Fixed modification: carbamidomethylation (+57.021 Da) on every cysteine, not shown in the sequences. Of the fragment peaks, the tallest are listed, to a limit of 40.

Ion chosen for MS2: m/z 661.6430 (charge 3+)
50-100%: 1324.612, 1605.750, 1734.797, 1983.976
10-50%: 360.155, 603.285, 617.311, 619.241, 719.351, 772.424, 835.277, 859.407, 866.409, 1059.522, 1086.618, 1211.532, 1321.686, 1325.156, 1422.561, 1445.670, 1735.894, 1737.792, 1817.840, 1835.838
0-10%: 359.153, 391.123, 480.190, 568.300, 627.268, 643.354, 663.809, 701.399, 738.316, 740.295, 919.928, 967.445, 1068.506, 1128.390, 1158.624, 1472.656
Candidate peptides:
- FTECCQAADKAACLLPK [0.75]
Measured neutral mass: 1981.907 Da
Peak annotations:
m/z 701.399: y6
m/z 772.424: y7
m/z 643.354: y12^2+
m/z 1605.750: y14
m/z 1734.797: y15
m/z 1835.838: y16
m/z 1817.840: y16-H2O
m/z 360.155: b3-H2O

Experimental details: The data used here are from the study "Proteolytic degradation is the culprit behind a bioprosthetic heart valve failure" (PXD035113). Material from Homo sapiens was analysed. Protein cleavage by trypsin. The peptides were measured on maXis.